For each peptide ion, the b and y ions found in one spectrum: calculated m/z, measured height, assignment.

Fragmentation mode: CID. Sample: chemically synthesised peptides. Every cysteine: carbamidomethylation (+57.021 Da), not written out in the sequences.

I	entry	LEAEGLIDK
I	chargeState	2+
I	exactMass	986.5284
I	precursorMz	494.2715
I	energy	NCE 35
{147.113, 1} y1
{243.134, 32} b2
{262.140, 3} y2
{273.168, 1} y5++
{314.171, 4} b3
{373.208, 1} y7++
{375.224, 3} y3
{437.729, 1} y8++
{443.214, 4} b4
{488.308, 1} y4
{500.235, 1} b5
{545.329, 12} y5
{613.319, 2} b6
{674.372, 11} y6
{726.403, 2} b7
{745.409, 100} y7
{841.430, 2} b8
{874.452, 7} y8

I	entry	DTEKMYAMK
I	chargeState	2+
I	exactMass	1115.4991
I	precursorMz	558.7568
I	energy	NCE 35
{217.082, 3} b2
{278.153, 8} y2
{303.134, 1} b5++
{322.151, 1} y5++
{346.124, 3} b3
{349.190, 9} y3
{384.665, 1} b6++
{386.198, 6} y6++
{420.184, 2} b7++
{450.720, 12} y7++
{474.219, 8} b4
{485.704, 4} b8++
{501.243, 100} y8++
{512.254, 17} y4
{605.260, 6} b5
{643.294, 37} y5
{768.323, 6} b6
{771.389, 31} y6
{839.360, 16} b7
{900.432, 15} y7
{970.401, 23} b8
{1001.479, 1} y8

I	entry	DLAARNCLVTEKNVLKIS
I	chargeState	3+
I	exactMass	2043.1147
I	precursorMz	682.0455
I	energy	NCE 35
{219.134, 5} y2
{229.118, 4} b2
{264.150, 1} b5++
{280.194, 1} y5++
{300.155, 1} b3
{321.172, 1} b6++
{337.216, 1} y6++
{347.229, 6} y3
{371.193, 2} b4
{401.187, 7} b7++
{401.263, 7} y7++
{457.729, 8} b8++
{460.313, 4} y4
{465.785, 3} y8++
{507.263, 6} b9++
{516.308, 6} y9++
{527.294, 5} b5
{559.381, 7} y5
{622.385, 8} y11++
{641.337, 69} b6
{673.424, 31} y6
{686.356, 6} b12++
{702.400, 3} y12++
{743.378, 8} b13++
{792.912, 21} b14++
{801.367, 17} b7
{801.519, 17} y7
{837.472, 4} y14++
{849.454, 33} b15++
{872.991, 22} y15++
{908.509, 21} y16++
{913.501, 100} b16++
{914.451, 38} b8
{930.562, 5} y8
{970.043, 10} b17++
{1013.520, 31} b9
{1031.609, 9} y9
{1114.567, 7} b10
{1130.678, 4} y10
{1243.610, 13} b11
{1243.762, 13} y11
{1371.705, 1} b12
{1485.748, 1} b13

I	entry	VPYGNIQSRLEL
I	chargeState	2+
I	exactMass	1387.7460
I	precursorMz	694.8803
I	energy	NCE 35
{197.128, 1} b2
{261.145, 3} y2
{360.192, 2} b3
{373.214, 1} y6++
{417.213, 3} b4
{429.756, 1} y7++
{486.777, 4} y8++
{530.330, 6} y4
{617.362, 18} y5
{644.340, 4} b6
{645.346, 100} y11++
{745.420, 29} y6
{772.399, 4} b7
{858.504, 12} y7
{859.431, 4} b8
{972.547, 8} y8
{1015.532, 4} b9
{1029.569, 34} y9
{1128.616, 6} b10
{1192.632, 24} y10
{1257.659, 1} b11
{1289.685, 3} y11

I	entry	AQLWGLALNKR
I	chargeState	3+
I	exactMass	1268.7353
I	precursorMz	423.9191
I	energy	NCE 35
{152.111, 1} y2++
{175.119, 1} y1
{200.103, 47} b2
{209.132, 1} y3++
{265.674, 1} y4++
{301.193, 2} y5++
{303.214, 1} y2
{313.187, 11} b3
{357.735, 3} y6++
{386.245, 18} y7++
{417.257, 1} y3
{479.285, 100} y8++
{499.266, 2} b4
{530.341, 1} y4
{535.827, 88} y9++
{548.319, 1} b10++
{556.288, 1} b5
{599.856, 6} y10++
{601.378, 2} y5
{669.372, 1} b6
{714.462, 1} y6
{740.409, 1} b7
{771.484, 1} y7
{853.493, 1} b8
{957.563, 1} y8
{967.536, 1} b9